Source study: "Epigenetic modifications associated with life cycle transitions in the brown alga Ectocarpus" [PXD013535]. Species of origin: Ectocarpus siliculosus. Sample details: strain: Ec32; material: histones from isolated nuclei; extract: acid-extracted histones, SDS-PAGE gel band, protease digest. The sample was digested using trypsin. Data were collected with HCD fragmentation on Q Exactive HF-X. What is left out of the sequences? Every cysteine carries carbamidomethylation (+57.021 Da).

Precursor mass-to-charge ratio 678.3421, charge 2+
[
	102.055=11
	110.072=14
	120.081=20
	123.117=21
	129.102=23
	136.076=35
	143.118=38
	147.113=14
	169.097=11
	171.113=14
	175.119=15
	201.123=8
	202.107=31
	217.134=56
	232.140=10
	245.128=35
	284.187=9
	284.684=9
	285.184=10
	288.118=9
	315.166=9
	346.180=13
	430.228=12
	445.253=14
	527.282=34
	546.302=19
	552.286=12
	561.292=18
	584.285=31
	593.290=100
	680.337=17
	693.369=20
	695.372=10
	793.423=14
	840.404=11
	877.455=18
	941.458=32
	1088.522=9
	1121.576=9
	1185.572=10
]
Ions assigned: 120.08 -> imm. F, 143.12 -> a2, 171.11 -> b2, 175.12 -> y1, 217.13 -> int. PF-CO, 232.14 -> y2, 245.13 -> int. PF, 315.17 -> int. TGGV, 346.18 -> int. PFT, 445.25 -> y5, 546.30 -> y6, 561.29 -> y11-CH4SO++, 584.29 -> y11-H2O++, 593.29 -> y11++, 693.37 -> y7, 840.40 -> y8, 877.46 -> y9-CH4SO, 941.46 -> y9, 1088.52 -> y10, 1121.58 -> y11-CH4SO, 1185.57 -> y11
Candidates:
1. AVPFTM[Oxidation]FTGGVGR (0.99)
Modifications: oxidation on M6
Precursor mass error: -0.5 ppm
Cleavages seen: 9 of 12
Species: Ectocarpus siliculosus
Measured neutral mass: 1354.670 Da
Residues whose order the peaks leave open: A1-V2, G9-V11